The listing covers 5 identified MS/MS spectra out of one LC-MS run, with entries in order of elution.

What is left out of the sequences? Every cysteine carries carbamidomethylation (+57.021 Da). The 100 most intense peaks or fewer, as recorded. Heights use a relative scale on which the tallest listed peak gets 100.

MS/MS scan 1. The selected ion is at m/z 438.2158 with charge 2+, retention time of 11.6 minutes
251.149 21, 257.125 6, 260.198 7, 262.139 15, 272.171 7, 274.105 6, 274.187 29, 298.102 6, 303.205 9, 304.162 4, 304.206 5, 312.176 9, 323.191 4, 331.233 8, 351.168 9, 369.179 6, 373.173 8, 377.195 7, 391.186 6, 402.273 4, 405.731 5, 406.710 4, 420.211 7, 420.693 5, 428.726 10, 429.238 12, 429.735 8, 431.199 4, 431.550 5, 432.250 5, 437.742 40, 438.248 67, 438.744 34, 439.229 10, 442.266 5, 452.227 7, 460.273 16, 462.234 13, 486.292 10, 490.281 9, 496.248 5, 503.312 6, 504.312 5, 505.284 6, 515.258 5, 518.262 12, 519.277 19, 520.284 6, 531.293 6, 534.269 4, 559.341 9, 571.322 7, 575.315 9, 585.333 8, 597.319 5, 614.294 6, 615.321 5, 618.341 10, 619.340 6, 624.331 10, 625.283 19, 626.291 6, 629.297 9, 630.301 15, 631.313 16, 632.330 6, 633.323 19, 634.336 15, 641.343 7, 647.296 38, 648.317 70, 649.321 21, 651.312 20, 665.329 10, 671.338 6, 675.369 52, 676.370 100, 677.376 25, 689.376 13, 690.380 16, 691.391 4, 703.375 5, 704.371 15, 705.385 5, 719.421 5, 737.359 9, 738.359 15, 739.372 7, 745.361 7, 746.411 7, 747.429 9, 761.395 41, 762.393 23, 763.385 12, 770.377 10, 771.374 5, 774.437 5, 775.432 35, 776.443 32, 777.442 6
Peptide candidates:
* HIYAEDK (90%)
Modified residues: none
Theoretical neutral mass: 874.4185 Da
Neutral mass: 874.417 Da
Fragment annotation: b2 = 251.15, y2 = 262.14, y3-H2O = 373.17, y3 = 391.19, b5 = 614.29, y5 = 625.28, y5 isotope = 626.29, y6 = 738.36
Further peaks fit a co-eluting peptide: VVGDTVGVK/2 at m/z 437.26, with y4 = 402.27, y6 = 618.34, y7 = 675.37, y8 = 774.44

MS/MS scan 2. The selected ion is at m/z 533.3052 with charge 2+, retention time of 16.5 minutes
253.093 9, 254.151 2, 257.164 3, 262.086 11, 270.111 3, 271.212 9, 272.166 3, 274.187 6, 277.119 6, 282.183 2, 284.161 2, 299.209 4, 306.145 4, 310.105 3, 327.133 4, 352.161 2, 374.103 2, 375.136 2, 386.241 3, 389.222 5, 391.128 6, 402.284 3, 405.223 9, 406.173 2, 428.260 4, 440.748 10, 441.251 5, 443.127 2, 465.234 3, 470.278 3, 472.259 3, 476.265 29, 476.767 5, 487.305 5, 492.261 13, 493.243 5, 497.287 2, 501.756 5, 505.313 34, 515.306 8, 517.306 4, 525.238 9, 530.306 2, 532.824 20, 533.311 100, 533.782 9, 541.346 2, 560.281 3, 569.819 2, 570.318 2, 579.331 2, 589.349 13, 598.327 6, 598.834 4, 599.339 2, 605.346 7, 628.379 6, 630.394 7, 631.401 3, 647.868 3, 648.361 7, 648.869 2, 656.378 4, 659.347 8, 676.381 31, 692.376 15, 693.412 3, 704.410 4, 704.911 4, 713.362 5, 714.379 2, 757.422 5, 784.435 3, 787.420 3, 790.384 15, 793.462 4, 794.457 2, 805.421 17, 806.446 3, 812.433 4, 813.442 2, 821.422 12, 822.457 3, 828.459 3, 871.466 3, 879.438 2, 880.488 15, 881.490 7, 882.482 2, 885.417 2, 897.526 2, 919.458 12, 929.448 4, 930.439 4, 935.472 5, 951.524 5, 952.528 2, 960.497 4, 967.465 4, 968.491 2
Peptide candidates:
* LASYLDKVR with an M+1 precursor (85%)
* another sequence or form (15%)
Modified residues: none
Theoretical neutral mass: 1063.6026 Da
Neutral mass: 1064.596 Da (M+1 peak)
Fragment annotation: b3-H2O = 254.15, y2-NH3 = 257.16, b3 = 272.17, y2 = 274.19, y3 = 402.28, y7^2 = 440.75, y7^2 isotope = 441.25, y8^2 = 476.27, y8^2 isotope = 476.77, y4 = 517.31, b5-H2O = 530.31, y5 = 630.39, y5 isotope = 631.40, y6 = 793.46, y7 = 880.49, y7 isotope = 881.49, y8 = 951.52, y8 isotope = 952.53
Further peaks fit a co-eluting peptide: M(ox)NESIAMVR/2 at m/z 533.75, with b2 = 262.09, b3 = 391.13, y5 = 589.35, y6 = 676.38, y7 = 805.42

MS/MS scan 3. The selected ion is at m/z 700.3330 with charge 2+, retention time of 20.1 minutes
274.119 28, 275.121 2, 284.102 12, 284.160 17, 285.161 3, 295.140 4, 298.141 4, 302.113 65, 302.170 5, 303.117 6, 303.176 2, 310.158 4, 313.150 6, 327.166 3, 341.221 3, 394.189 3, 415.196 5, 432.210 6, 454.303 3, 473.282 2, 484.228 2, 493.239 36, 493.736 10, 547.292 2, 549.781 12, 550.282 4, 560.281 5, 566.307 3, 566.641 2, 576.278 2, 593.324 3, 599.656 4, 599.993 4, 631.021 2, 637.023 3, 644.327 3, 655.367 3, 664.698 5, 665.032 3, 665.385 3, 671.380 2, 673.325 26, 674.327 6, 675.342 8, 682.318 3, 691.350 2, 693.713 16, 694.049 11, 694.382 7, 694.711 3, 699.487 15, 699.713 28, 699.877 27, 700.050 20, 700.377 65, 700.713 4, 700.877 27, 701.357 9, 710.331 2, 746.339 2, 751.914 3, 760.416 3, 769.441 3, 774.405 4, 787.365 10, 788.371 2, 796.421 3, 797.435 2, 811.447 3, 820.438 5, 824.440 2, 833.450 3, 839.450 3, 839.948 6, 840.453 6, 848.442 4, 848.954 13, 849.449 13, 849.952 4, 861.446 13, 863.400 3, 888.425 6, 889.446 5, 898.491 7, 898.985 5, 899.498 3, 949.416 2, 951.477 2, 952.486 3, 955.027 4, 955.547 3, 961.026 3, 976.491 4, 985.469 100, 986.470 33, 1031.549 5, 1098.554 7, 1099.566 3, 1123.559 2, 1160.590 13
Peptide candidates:
* DWLPTNPSNEAR (99%)
Modified residues: none
Theoretical neutral mass: 1398.6528 Da
Neutral mass: 1398.651 Da
Fragment annotation: a2 = 274.12, a2 isotope = 275.12, b2-H2O = 284.10, internal-PTN-H2O = 295.14, b2 = 302.11, b2 isotope = 303.12, internal-PTN = 313.15, y7^2 = 394.19, b3 = 415.20, y9-H2O^2 = 484.23, y9^2 = 493.24, y9^2 isotope = 493.74, y10^2 = 549.78, y10^2 isotope = 550.28, y5 = 576.28, y6 = 673.33, y6 isotope = 674.33, y7 = 787.37, y7 isotope = 788.37, y8 = 888.43, y9 = 985.47, y9 isotope = 986.47, y10 = 1098.55, y10 isotope = 1099.57

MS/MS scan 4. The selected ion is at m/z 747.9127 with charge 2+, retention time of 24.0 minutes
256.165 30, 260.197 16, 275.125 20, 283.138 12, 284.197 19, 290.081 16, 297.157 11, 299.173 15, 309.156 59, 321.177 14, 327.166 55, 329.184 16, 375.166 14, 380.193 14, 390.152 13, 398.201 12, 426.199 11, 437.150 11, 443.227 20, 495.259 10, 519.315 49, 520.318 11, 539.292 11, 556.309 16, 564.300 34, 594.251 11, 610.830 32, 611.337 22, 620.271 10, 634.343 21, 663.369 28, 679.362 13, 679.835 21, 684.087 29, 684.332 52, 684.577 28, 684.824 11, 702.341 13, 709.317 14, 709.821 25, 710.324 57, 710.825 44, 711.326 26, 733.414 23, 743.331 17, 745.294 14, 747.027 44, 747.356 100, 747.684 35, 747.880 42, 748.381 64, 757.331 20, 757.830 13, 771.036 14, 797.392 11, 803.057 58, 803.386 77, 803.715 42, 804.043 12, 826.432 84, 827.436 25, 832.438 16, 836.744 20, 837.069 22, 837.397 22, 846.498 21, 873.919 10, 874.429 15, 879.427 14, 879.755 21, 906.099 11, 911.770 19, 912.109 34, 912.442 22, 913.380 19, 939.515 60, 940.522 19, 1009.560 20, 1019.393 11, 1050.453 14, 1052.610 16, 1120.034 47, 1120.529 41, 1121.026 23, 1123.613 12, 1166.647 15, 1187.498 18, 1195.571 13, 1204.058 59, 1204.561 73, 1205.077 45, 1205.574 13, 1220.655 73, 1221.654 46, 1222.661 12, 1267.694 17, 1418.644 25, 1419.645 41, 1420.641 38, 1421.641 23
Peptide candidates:
* LNTNLIYVGSVSSK (99%)
Modified residues: none
Theoretical neutral mass: 1493.8090 Da
Neutral mass: 1493.811 Da
Fragment annotation: y3 = 321.18, b3 = 329.18, b4-NH3 = 426.20, b4 = 443.23, b5 = 556.31, y6 = 564.30, y12^2 = 634.34, y7 = 663.37, y8 = 826.43, y8 isotope = 827.44, y9 = 939.52, y9 isotope = 940.52, y10 = 1052.61, y11 = 1166.65, y12 = 1267.69

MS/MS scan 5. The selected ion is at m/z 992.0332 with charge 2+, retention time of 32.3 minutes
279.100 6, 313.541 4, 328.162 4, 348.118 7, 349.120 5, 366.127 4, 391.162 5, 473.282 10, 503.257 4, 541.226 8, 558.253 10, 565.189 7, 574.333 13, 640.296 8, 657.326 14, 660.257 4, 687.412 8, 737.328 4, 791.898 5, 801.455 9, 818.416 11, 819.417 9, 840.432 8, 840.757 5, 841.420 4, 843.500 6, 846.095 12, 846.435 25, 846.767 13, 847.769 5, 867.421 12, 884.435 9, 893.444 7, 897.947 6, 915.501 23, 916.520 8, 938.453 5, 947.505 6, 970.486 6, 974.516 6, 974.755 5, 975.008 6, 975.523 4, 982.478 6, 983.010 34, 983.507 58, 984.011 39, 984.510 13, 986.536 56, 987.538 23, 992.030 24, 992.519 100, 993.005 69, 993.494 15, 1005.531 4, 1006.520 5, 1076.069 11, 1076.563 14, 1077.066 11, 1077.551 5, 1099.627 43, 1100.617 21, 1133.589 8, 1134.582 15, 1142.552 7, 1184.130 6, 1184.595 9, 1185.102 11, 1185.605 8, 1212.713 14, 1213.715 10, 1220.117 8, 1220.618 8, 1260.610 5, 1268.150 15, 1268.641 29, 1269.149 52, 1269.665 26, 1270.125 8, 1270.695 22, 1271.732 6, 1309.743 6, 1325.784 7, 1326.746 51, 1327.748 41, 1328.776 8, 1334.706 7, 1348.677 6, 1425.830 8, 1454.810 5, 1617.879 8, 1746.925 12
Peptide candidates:
* DLTNNVNLLANNLTAQVR (99%)
Modified residues: none
Theoretical neutral mass: 1982.0545 Da
Neutral mass: 1982.052 Da
Fragment annotation: internal-NNV = 328.16, y4 = 473.28, b5-NH3 = 541.23, b5 = 558.25, y5 = 574.33, b6-NH3 = 640.30, b6 = 657.33, y6 = 687.41, y7 = 801.46, b8-NH3 = 867.42, b8 = 884.44, y8 = 915.50, p-H2O^2 = 983.01, p-NH3^2 = 983.51, p-NH3^2 isotope = 984.01, p-NH3^2 2nd isotope = 984.51, y9 = 986.54, y9 isotope = 987.54, p^2 = 992.03, y10 = 1099.63, y11 = 1212.71, y11 isotope = 1213.72, y12-NH3 = 1309.74, y12 = 1326.75, y12 isotope = 1327.75, y13 = 1425.83

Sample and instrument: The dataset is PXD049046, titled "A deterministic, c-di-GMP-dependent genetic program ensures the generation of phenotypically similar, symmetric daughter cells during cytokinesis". Source species: Myxococcus xanthus. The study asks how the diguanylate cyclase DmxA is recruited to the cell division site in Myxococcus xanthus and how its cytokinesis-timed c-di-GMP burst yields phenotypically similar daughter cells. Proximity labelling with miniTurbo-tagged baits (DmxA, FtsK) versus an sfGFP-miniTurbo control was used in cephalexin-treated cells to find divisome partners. The sample: material: cells; treatment: biotin 100 µM and cephalexin 35 µg/ml; time: 4 h; medium: 1% CTT liquid medium; extract: streptavidin enrichment of biotinylated proteins, on-bead tryptic digest. The proteins had been digested by trypsin. Fragmentation: HCD; instrument: Orbitrap Exploris 480.